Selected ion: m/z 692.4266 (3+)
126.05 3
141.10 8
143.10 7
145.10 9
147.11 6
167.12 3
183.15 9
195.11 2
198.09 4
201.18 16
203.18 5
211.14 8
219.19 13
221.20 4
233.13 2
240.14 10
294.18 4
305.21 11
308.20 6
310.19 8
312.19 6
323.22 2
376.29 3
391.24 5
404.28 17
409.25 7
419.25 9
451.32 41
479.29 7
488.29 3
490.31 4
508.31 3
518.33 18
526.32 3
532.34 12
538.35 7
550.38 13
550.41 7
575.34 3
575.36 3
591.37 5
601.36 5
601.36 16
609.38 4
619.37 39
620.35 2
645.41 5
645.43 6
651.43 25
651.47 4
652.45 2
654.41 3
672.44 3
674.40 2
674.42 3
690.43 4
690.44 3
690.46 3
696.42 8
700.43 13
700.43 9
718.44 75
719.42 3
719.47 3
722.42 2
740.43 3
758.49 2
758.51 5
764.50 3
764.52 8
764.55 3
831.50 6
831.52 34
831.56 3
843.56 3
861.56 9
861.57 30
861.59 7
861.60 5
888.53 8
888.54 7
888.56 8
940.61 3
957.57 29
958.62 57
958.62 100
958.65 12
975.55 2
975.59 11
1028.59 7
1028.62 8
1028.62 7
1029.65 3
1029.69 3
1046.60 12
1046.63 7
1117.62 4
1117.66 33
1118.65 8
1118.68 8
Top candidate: (+304.21)-VNTVLGSAAPPLTVK(+304.21), 0.99
PTMs: an iTRAQ 8-plex tag on the N-terminus and an iTRAQ 8-plex tag on K15
Elemental formula: C80[13C]14H163N23[15N]2O26
Precursor error: -1.5 ppm
Backbone bonds with an ion: 14 of 14
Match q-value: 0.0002
Precursor neutral mass: 2074.258 Da
Order taken from the database: none
Fragment ions: 451.32 = y1 +K(+304.21) | 550.38 = y2 +V | 651.43 = y3 +T | 764.52 = y4 +L | 861.57 = y5 +P | 958.62 = y6 +P | 1029.65 = y7 +A | 404.28 = b1 +(+304.21)-V | 518.33 = b2 +N | 619.37 = b3 +T | 718.44 = b4 +V | 831.52 = b5 +L | 888.54 = b6 +G | 975.59 = b7 +S | 1117.66 = b9 +AA | 843.56 = y5-H2O | 940.61 = y6-H2O | 601.36 = b3-H2O | 700.43 = b4-H2O | 957.57 = b7-H2O | 1028.62 = b8-H2O | 376.29 = a1 | 591.37 = a3 | 167.12 = internal PP-CO | 183.15 = internal PL-CO | 195.11 = internal PP | 211.14 = internal PL | 240.14 = internal AAP | 308.20 = internal PPL | 312.19 = internal PLT | 409.25 = internal PPLT | 305.21 = cleaved tag

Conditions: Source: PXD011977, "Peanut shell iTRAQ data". The specimen is from Arachis hypogaea. The protease here was trypsin. Instrument = TripleTOF 5600.